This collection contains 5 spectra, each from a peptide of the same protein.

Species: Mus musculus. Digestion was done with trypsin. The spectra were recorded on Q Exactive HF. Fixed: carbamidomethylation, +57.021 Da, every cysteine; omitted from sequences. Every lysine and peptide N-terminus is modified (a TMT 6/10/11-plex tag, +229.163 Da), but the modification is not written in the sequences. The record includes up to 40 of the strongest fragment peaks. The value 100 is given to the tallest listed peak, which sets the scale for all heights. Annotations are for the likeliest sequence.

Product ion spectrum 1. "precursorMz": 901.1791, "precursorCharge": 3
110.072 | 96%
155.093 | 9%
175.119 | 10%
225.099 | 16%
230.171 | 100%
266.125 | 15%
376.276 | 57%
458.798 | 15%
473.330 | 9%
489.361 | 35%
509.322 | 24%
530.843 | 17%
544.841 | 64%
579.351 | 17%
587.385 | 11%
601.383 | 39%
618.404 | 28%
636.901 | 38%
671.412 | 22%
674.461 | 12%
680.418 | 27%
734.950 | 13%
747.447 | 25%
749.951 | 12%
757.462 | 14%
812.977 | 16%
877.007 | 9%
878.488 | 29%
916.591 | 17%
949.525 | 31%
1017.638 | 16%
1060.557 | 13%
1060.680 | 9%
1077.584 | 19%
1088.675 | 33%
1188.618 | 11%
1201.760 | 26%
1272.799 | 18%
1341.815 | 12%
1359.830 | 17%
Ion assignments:
- imm(H), 110.072
- internal SH, 225.099
- tag ion, 230.171
- internal HQ, 266.125
- y1, 376.276
- b4^2, 458.798
- y2, 489.361
- b5^2, 509.322
- b6^2, 544.841
- b7^2, 601.383
- y3, 618.404
- b8^2, 636.901
- b9-H2O^2, 671.412
- b2, 674.461
- b9^2, 680.418
- y4, 747.447
- b11^2, 812.977
- b12^2, 877.007
- y5, 878.488
- b4, 916.591
- y6, 949.525
- b5, 1017.638
- y7-NH3, 1060.557
- a6, 1060.680
- y7, 1077.584
- b6, 1088.675
- y8-NH3, 1188.618
- b7, 1201.760
- b8, 1272.799
- b9-H2O, 1341.815
- b9, 1359.830
Match: SKLETAIASHQQAMEELK (very high)

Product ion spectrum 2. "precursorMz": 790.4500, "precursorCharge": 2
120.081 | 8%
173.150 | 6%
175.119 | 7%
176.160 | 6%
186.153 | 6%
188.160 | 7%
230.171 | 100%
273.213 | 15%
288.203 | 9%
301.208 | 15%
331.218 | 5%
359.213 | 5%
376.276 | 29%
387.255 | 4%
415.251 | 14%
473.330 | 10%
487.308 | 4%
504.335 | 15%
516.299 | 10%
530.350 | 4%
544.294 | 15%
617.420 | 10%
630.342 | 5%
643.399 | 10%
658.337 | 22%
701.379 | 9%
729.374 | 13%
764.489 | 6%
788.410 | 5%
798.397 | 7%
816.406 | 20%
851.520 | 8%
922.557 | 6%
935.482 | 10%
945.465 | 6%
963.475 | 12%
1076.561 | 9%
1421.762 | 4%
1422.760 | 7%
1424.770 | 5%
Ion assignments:
- imm(F), 120.081
- tag ion, 230.171
- a1, 273.213
- b1, 301.208
- y1, 376.276
- a2, 387.255
- b2, 415.251
- y2-NH3, 487.308
- y2, 504.335
- a3, 516.299
- b3, 544.294
- y3, 617.420
- a4, 630.342
- b4, 658.337
- a5, 701.379
- b5, 729.374
- y4, 764.489
- a6, 788.410
- b6-H2O, 798.397
- b6, 816.406
- y5, 851.520
- y6, 922.557
- a7, 935.482
- b7-H2O, 945.465
- b7, 963.475
- b8, 1076.561
Match: ANENASFLQK (very high)

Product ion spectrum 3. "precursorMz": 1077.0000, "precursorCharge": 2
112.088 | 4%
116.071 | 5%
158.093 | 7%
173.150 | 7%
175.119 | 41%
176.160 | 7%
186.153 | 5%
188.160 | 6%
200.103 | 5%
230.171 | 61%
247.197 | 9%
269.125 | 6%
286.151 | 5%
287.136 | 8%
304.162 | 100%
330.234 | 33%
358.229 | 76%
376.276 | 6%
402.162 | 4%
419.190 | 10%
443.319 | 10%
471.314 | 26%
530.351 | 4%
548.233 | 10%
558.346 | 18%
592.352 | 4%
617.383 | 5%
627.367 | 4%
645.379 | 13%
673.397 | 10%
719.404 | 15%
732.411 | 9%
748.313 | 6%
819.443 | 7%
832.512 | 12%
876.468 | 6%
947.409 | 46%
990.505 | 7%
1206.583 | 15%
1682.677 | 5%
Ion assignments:
- imm(R-NH3), 112.088
- y1-NH3, 158.093
- y1, 175.119
- internal AQ, 200.103
- tag ion, 230.171
- y2-H2O, 286.151
- y2-NH3, 287.136
- y2, 304.162
- a1, 330.234
- b1, 358.229
- y3-NH3, 402.162
- y3, 419.190
- a2, 443.319
- b2, 471.314
- a3, 530.351
- y4, 548.233
- b3, 558.346
- a4, 617.383
- b4-H2O, 627.367
- b4, 645.379
- b5, 732.411
- y6, 748.313
- b6, 819.443
- b7, 876.468
- y8, 947.409
- b8, 990.505
- b10, 1206.583
- y16, 1682.677
Match: QLSSSSGNTDAQAEEDER (very high)

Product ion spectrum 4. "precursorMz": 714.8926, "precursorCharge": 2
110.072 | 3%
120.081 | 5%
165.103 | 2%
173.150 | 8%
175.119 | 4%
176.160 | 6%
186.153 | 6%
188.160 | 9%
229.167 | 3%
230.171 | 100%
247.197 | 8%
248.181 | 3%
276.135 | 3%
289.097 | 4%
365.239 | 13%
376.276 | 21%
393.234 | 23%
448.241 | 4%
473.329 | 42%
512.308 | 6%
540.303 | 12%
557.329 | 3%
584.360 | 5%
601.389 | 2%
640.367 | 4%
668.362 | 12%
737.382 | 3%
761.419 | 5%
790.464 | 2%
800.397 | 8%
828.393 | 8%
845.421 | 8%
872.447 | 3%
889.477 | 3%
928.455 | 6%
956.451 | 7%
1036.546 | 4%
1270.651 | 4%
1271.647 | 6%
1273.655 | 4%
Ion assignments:
- imm(F), 120.081
- tag ion, 230.171
- internal FQ, 276.135
- internal QC, 289.097
- a1, 365.239
- y1, 376.276
- b1, 393.234
- y2, 473.329
- a2, 512.308
- b2, 540.303
- y3-NH3, 584.360
- y3, 601.389
- a3, 640.367
- b3, 668.362
- y4, 761.419
- a4, 800.397
- b4, 828.393
- y5-NH3, 872.447
- y5, 889.477
- a5, 928.455
- b5, 956.451
- y6, 1036.546
Match: YFQCQPK (very high)

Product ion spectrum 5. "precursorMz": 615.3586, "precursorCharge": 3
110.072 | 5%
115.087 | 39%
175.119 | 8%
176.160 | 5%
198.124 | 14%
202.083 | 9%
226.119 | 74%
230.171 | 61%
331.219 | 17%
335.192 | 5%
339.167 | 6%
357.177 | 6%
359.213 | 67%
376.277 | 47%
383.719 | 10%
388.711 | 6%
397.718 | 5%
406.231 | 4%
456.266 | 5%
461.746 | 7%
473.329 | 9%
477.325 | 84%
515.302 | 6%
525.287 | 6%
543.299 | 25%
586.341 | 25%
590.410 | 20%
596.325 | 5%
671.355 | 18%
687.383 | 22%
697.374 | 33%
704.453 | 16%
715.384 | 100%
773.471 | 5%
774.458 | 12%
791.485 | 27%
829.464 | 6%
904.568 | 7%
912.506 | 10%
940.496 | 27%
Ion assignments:
- internal PQ-CO, 198.124
- internal SN, 202.083
- internal PQ, 226.119
- tag ion, 230.171
- a1, 331.219
- internal PSAT, 357.177
- b1, 359.213
- y1, 376.277
- b2, 456.266
- y2, 477.325
- a3, 515.302
- b3-H2O, 525.287
- b3, 543.299
- y3, 590.410
- b4-H2O, 596.325
- b5-H2O, 697.374
- y4, 704.453
- b5, 715.384
- y5-H2O, 773.471
- y5-NH3, 774.458
- y5, 791.485
- y6, 904.568
- a7, 912.506
- b7, 940.496
Match: EPSATPQISNLTK (very high)

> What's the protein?
CAP-Gly domain-containing linker protein 1 (Clip1, Q922J3).

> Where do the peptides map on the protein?
EPSATPQISNLTK (177-189), YFQCQPK (261-267), SKLETAIASHQQAMEELK (578-595), ANENASFLQK (921-930), QLSSSSGNTDAQAEEDER (1253-1270).

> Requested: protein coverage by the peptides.
5%, that is 66 of 1391 residues.